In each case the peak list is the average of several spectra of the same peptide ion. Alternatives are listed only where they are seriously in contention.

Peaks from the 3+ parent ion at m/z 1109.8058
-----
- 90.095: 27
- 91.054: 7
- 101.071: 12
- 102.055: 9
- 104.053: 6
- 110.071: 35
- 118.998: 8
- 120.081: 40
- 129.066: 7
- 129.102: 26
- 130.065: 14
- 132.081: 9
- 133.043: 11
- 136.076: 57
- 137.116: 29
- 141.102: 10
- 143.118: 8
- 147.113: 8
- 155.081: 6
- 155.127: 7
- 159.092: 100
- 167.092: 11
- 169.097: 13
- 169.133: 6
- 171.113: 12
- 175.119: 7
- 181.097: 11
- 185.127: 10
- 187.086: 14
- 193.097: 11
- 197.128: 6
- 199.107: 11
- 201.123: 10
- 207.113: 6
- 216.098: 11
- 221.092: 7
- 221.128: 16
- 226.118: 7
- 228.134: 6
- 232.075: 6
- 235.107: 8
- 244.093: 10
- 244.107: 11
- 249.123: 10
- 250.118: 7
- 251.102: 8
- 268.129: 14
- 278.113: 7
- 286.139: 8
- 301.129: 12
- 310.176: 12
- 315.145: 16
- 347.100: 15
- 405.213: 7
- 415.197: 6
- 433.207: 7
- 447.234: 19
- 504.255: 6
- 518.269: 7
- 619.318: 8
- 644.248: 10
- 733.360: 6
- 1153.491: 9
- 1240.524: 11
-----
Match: AGWC(+57.02)ADYNEPTSFLNTM(+15.99)LSN(+0.98)SSMNTAHYK
Conf.: favoured, 80%
Also possible: AGWC(+57.02)ADYNEPTSFLNTM(+15.99)LSNSSMN(+0.98)TAHYK (outside chance, 10%); other (outside chance, 10%)
Positional isomers that this scan does not fully resolve.
From protein: Periplasmic oligopeptide-binding protein OppA (oppA, P23843) | Taxon: Escherichia coli
Assignments (best match): a2+ 101.071, E immonium 102.055, M immonium 104.053, H immonium 110.071, F immonium 120.081, b2+ 129.066, y1-H2O+ 129.102, C(cam) immonium 133.043, Y immonium 136.076, y1+ 147.113, W immonium 159.092, internal-PT-CO 171.113, internal-PT-H2O 181.097, internal-PT 199.107, internal-LS 201.123, internal-SF-CO 207.113, internal-NT 216.098, internal-LN 228.134, internal-C(+57.02)A 232.075, internal-SF 235.107, internal-NE 244.093, internal-GW 244.107, internal-YN-CO 250.118, internal-PTS-H2O 268.129, internal-YN 278.113, internal-PTS 286.139, internal-HY 301.129, y2+ 310.176, b3+ 315.145, internal-C(+57.02)AD 347.100, internal-PTSF 433.207, y3+ 447.234, y4+ 518.269, y5+ 619.318, y6+ 733.360, y10+ 1153.491, y11+ 1240.524

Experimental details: Sample species: Escherichia coli. Precursor fragmentation: HCD.